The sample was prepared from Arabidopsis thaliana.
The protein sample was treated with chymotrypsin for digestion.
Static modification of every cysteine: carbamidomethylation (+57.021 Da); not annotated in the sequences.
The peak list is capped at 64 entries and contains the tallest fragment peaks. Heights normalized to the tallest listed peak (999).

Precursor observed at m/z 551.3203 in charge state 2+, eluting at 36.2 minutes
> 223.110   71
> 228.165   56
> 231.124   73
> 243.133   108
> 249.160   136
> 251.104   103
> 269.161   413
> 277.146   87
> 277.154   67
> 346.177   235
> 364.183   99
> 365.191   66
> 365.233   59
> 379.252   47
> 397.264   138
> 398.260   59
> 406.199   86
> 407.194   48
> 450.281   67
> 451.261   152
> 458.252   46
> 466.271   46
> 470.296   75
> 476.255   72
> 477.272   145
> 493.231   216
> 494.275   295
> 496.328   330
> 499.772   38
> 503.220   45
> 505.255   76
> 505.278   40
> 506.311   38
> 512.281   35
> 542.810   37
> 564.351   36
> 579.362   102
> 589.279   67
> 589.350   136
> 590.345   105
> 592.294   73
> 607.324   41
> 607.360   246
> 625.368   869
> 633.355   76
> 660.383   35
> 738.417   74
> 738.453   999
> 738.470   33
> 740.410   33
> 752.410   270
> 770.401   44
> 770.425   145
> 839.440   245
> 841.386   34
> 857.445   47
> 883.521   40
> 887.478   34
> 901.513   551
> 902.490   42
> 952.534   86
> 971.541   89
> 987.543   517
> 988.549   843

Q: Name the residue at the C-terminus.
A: L/I (leucine or isoleucine).

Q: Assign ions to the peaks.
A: 269.16 [y2 +HL], 496.33 [y4 +VK], 625.37 [y5 +E], 738.45 [y6 +L], 901.51 [y7 +Y], 451.26 [y7^2+], 988.55 [y8 +S], 364.18 [b3 +LSY], 477.27 [b4 +L], 607.36 [y5-18], 346.18 [b3-18], 952.53 [b8-18], 542.81 [p-17^2+], 223.11 [int SY-28], 243.13 [int LE], 249.16 [int YL-28], 251.10 [int SY], 277.15 [int YL], 365.23 [int VKH], 406.20 [int YLE], 470.30 [int LEVK], 493.23 [int SYLE], 494.28 [int EVKH]

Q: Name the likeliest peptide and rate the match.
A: {"LSYLEVKHL": "confident"}

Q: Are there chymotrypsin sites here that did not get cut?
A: It contains 3, located after L1, Y3 and L4.

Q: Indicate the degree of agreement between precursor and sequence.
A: Calculated m/z 551.3188 implies an error of +2.8 ppm.